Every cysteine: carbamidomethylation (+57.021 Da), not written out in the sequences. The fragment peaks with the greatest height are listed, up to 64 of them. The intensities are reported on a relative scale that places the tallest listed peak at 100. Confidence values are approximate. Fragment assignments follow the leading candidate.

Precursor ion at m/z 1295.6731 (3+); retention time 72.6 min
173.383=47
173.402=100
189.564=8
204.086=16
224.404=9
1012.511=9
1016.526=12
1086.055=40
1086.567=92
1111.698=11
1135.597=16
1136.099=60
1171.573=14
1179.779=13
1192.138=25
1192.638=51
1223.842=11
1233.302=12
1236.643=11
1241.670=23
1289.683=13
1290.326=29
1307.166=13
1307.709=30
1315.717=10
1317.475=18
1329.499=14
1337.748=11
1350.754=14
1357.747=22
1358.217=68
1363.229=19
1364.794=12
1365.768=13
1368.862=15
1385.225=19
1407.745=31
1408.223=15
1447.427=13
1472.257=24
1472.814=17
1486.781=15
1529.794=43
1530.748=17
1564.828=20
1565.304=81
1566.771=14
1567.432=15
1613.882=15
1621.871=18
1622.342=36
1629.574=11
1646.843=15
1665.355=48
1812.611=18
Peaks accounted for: nothing assigned
Possible sequences: none found
Precursor neutral mass: 3883.997 Da

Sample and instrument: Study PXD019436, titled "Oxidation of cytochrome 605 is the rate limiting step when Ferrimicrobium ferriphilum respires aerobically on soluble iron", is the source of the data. The specimen is from Ferrimicrobium acidiphilum DSM 19497. Sample conditions: run type: fraction series; strain: DSM 19497; material: cells; fraction: basic reverse phase fraction 01. The proteins were cleaved with trypsin. Fragmentation by HCD; spectra measured on Orbitrap Fusion.